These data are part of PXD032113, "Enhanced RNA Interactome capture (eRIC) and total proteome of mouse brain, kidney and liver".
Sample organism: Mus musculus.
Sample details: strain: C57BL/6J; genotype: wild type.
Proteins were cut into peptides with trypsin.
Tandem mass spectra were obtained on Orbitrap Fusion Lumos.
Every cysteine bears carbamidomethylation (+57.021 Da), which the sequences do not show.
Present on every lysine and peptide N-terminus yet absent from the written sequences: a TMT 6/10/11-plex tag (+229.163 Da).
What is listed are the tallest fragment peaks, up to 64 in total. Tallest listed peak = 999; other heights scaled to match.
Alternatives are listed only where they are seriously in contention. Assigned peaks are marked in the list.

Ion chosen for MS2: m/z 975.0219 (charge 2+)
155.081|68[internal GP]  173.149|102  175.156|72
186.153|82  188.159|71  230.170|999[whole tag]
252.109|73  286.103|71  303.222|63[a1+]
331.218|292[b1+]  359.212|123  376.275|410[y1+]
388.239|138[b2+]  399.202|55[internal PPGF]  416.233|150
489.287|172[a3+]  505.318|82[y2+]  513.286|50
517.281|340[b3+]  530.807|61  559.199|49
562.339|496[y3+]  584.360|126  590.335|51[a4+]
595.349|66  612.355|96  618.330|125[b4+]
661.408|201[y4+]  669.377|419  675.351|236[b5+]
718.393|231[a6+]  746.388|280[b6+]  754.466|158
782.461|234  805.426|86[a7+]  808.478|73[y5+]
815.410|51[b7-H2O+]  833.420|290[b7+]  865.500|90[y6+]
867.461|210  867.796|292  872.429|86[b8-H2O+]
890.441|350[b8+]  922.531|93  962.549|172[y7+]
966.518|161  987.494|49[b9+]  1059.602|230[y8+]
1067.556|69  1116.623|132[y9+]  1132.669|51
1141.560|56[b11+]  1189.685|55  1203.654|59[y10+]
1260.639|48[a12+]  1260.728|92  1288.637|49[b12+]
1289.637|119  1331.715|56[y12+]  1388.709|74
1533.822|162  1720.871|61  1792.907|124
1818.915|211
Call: TGETGASGPPGFVGEK (99%)
PTMs: only the fixed ones
Chemical formula: C80[13C]8H139N19[15N]2O28
Precursor mass error: -0.8 ppm
Explained intensity: 62%
Bond coverage: 15 of 15
Protein's organism: Mus musculus
Precursor neutral mass: 1948.029 Da
Residues whose order the peaks leave open: none